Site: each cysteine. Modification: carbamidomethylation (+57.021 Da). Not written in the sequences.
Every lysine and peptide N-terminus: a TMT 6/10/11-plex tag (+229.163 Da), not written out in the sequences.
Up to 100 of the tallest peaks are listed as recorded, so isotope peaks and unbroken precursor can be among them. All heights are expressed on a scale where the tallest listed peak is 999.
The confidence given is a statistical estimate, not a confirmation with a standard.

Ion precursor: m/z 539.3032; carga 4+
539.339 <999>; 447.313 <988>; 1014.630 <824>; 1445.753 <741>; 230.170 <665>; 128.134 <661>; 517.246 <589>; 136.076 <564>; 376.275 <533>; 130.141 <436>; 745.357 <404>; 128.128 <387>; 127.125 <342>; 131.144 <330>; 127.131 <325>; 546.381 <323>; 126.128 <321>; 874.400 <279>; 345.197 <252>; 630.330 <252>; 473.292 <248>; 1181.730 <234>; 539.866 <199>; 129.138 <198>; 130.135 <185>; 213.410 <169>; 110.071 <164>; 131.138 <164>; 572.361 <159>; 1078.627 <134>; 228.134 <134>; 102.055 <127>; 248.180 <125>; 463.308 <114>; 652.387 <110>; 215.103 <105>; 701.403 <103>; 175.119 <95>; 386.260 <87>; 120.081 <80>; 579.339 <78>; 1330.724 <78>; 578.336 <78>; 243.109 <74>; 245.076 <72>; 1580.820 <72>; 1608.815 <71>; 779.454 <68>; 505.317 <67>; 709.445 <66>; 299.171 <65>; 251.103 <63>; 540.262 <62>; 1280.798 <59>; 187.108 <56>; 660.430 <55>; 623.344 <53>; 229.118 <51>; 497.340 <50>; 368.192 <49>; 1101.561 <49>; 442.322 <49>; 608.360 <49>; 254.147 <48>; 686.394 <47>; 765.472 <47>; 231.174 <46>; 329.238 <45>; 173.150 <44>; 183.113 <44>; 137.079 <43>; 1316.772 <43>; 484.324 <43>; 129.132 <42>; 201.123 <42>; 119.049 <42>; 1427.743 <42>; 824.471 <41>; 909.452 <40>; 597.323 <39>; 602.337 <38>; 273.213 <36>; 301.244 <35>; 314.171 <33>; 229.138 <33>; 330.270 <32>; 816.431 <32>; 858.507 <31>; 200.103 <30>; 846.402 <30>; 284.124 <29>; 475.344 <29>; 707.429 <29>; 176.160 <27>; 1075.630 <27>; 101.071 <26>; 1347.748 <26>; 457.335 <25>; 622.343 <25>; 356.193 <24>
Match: N(deam)GDLDEVKDYVAK
Chance of being right: 0.99
Chemical formula: C87[13C]12H159N18[15N]3O31
Theoretical neutral mass: 2153.1825 Da
Mass error: +0.6 ppm
Bonds covered: 11 of 12
Order not shown by the fragments: G2-D3
Peak labels: immonium E (102.055) | tag reporter (126.128) | tag reporter (127.125) | tag reporter (127.131) | tag reporter (128.128) | tag reporter (128.134) | tag reporter (129.132) | tag reporter (129.138) | tag reporter (130.135) | tag reporter (130.141) | tag reporter (131.138) | tag reporter (131.144) | immonium Y (136.076) | immonium Y+i (137.079) | DL-CO internal (201.123) | DL internal (229.118) | cleaved tag (230.170) | cleaved tag+i (231.174) | DE internal (245.076) | b1 (345.197) | y1 (376.275) | y2 (447.313) | VK internal (457.335) | KD internal (473.292) | b3 (517.246) | y3 (546.381) | VKD internal (572.361) | a4 (602.337) | b4 (630.330) | DEVK internal (701.403) | y4 (709.445) | b5 (745.357) | y5 (824.471) | a6 (846.402) | b6 (874.400) | y6 (1181.730) | y7 (1280.798) | b8 (1330.724) | b9-H2O (1427.743) | b9 (1445.753) | a10 (1580.820) | b10 (1608.815)

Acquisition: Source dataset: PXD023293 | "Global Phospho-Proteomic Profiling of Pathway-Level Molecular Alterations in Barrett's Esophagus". Sample: Homo sapiens. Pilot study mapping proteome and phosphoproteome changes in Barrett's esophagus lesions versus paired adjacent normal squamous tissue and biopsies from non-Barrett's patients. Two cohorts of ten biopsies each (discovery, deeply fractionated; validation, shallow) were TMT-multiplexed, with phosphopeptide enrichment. Sample conditions: material: esophageal biopsy; multiplexed: Barrett's esophagus, paired adjacent normal and non-Barrett's control biopsies. The enzyme used for digestion was trypsin. Run on Q Exactive HF-X. Fragments with a clear isotope pattern were recalculated as singly charged ions.